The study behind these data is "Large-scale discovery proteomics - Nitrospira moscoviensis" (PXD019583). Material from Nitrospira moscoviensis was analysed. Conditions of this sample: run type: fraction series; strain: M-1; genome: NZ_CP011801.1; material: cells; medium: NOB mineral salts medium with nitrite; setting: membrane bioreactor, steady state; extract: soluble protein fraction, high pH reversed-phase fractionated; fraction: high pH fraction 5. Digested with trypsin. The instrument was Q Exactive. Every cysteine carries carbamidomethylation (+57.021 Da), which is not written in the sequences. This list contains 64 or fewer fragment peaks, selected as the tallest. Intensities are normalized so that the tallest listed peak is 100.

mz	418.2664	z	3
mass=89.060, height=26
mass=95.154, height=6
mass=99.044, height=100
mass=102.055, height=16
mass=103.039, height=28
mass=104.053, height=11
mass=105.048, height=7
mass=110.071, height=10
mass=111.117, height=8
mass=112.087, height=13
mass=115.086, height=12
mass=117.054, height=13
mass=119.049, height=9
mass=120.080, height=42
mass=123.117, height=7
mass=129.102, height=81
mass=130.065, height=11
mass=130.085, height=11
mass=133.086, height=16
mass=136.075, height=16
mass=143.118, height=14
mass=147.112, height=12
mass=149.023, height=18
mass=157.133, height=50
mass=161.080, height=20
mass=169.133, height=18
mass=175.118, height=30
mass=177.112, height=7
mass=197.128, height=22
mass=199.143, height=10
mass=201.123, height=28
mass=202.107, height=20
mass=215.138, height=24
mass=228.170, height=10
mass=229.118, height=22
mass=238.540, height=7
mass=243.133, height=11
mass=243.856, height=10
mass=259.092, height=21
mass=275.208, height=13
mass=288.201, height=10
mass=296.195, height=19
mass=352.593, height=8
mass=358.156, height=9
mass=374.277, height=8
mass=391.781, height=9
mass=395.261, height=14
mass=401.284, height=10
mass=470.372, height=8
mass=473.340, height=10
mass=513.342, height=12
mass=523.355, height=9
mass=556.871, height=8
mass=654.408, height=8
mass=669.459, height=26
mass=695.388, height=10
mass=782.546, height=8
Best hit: VEEILPVVVKK
Estimated confidence: almost certain, 99%
Could also be: none found
PTMs: none; Calculated monoisotopic mass: 1251.7802 Da; Precursor error: -2.3 ppm; Intensity explained: 25%; Bond coverage: 8 of 10; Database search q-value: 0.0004; Source protein: Transcriptional repressor NrdR (nrdR, A0A0K2G6T1)
Fragment matches:
129.10: y1-H2O+
201.12: a2+
669.46: y6+
229.12: b2+
102.06: imm(E)
275.21: y2+
147.11: y1+
130.09: y1-NH3+
473.34: y4+
358.16: b3+
391.78: y7++
374.28: y3+
782.55: y7+